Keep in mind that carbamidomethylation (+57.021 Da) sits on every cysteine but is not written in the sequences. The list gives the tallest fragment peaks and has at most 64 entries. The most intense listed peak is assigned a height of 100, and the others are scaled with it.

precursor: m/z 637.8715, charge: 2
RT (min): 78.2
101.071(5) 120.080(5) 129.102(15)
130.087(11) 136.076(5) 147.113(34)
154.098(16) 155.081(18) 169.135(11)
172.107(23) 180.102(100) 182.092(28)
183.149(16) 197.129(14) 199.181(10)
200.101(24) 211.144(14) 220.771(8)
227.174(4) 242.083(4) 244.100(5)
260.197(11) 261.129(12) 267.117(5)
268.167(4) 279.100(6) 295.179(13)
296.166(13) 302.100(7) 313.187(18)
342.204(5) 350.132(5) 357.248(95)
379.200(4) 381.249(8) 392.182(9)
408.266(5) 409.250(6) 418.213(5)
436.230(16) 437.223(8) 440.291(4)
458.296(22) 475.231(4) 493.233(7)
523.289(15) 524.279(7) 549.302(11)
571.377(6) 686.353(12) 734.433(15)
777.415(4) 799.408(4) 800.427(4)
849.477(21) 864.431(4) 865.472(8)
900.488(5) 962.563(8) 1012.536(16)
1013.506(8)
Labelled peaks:
147.113,y1+ +K
260.197,y2+ +L
357.248,y3+ +P
458.296,y4+ +T
571.377,y5+ +L
734.433,y6+ +Y
849.477,y7+ +D
962.563,y8+ +I
200.101,b2+ +QA
313.187,b3+ +L
129.102,y1-H2O+
130.087,y1-NH3+
440.291,y4-H2O+
182.092,b2-H2O+
295.179,b3-H2O+
296.166,b3-NH3+
408.266,b4-H2O+
409.250,b4-NH3+
523.289,b5-H2O+
524.279,b5-NH3+
686.353,b6-H2O+
800.427,b7-NH3+
900.488,b8-H2O+
101.071,a1+
172.107,a2+
183.149,internal PL-CO
199.181,internal LI-CO
211.144,internal PL
227.174,internal LI
279.100,internal DY
342.204,internal LID
392.182,internal IDY
136.076,immonium Y
Putative peptide: QALIDYLTPLK (confident)
Cleavages seen: 9 of 10
Protein match: Histidine--tRNA ligase (hisS, Q04I50)
Protein's organism: Streptococcus pneumoniae
Neutral mass: 1273.728 Da
Residues whose order the peaks leave open: Q1-A2

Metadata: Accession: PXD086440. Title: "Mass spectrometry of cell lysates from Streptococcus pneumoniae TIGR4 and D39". The study's record names Streptococcus pneumoniae TIGR4 and Streptococcus pneumoniae D39. Cell lysates of Streptococcus pneumoniae strains TIGR4, a TIGR4 prp deletion mutant and D39 were fractionated by size-exclusion chromatography to identify an unknown protease. Protein bands from SDS-PAGE of the collected fractions were excised and identified by LC-MS/MS. Conditions of this sample: strain: D39; genotype: wild type; material: cell lysate; extract: size-exclusion fractions 4-5, >10 kDa, SDS-PAGE band. For digestion, trypsin was used. The data come from Q Exactive HF.